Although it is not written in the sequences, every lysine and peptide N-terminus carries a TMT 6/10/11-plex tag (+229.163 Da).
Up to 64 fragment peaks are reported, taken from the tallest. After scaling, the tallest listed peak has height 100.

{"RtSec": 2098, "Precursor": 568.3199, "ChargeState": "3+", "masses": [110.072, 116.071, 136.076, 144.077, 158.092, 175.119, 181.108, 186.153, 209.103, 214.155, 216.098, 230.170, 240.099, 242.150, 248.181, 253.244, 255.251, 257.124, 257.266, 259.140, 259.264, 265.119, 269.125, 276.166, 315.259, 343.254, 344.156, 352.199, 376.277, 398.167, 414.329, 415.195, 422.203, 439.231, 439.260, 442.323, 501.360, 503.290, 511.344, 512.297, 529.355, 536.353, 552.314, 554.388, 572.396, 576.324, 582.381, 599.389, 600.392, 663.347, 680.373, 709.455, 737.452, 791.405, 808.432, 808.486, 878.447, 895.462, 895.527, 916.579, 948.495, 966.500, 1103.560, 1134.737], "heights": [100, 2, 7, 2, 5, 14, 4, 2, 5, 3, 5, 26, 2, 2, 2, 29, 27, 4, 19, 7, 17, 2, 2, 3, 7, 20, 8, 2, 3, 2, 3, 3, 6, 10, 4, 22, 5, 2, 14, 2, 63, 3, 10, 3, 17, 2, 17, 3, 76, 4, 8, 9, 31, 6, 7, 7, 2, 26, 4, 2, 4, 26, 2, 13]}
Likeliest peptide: LVSAHASQQIYTR
Estimated confidence: very high
Chemical formula: C72[13C]4H124N21[15N]O22 | Theoretical neutral mass: 1701.9365 Da | Precursor error: +0.8 ppm | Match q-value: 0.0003 | Order taken from the database: none
Marked peaks:
  175.119 y1
  276.166 y2
  439.231 y3
  552.314 y4
  680.373 y5
  808.432 y6
  895.462 y7
  966.500 y8
  1103.560 y9
  343.254 b1
  442.323 b2
  529.355 b3
  600.392 b4
  737.452 b5
  808.486 b6
  895.527 b7
  512.297 b8++
  576.324 b9++
  158.092 y1-NH3
  259.140 y2-NH3
  422.203 y3-NH3
  663.347 y5-NH3
  791.405 y6-NH3
  948.495 y8-H2O
  511.344 b3-H2O
  582.381 b4-H2O
  439.260 b7-H2O++
  503.290 b8-H2O++
  315.259 a1
  414.329 a2
  501.360 a3
  572.396 a4
  709.455 a5
  181.108 internal AH-CO
  209.103 internal AH
  214.155 internal QI-CO
  216.098 internal SQ
  242.150 internal QI
  257.124 internal QQ
  265.119 internal YT
  344.156 internal SQQ
  415.195 internal ASQQ
  110.072 immonium H
  136.076 immonium Y
  230.170 intact tag

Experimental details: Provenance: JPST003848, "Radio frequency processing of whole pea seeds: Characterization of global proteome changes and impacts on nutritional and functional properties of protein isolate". The sample was sourced from Lathyrus oleraceus subsp. oleraceus. Conditions of this sample: material: seed protein isolate. The digestion used trypsin. Mass spectrometer: Q Exactive.